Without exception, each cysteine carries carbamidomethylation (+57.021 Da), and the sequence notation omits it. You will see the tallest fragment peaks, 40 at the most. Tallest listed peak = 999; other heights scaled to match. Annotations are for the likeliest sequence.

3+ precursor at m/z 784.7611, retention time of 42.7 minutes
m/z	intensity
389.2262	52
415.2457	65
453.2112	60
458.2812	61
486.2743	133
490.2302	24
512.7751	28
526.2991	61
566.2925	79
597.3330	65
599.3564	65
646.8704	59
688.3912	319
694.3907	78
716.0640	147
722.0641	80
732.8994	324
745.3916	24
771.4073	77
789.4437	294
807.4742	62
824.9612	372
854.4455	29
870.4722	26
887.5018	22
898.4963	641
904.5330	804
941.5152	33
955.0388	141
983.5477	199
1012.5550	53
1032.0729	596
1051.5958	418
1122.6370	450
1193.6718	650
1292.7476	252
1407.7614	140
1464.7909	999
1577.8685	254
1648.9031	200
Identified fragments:
ion	m/z
y3	453.2112
y4	566.2925
y5	694.3907
y6	807.4742
y7	904.5330
y8	1051.5958
y8^2	526.2991
y9	1122.6370
y10	1193.6718
y10^2	597.3330
y11	1292.7476
y11^2	646.8704
y12	1407.7614
y13	1464.7909
y13^2	732.8994
y14	1577.8685
y14^2	789.4437
y15	1648.9031
y15^2	824.9612
y16^2	898.4963
y17^2	955.0388
y18^2	983.5477
y20^3	722.0641
b20^2	1032.0729
y7-17	887.5018
b9-18	870.4722
int PGIFA	486.2743
int PGIFAI	599.3564
Top candidate: TSTPGIFAIGDVAAFPLKIYDR (99%)
Chemical formula: C110H170N26O31
Calculated monoisotopic mass: 2351.2525 Da
Matched intensity: 89%
Bonds covered: 18 of 21
Order not shown by the fragments: T1-S2, T3-P4, D21-R22

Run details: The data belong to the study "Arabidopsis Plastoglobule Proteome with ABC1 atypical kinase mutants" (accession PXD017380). Sample source (organism): Arabidopsis thaliana. Conditions of this sample: strain: Col-0; time: 2.5 weeks growth; medium: soil, 16 hour photoperiod. Enzyme: trypsin. Measured on Q Exactive.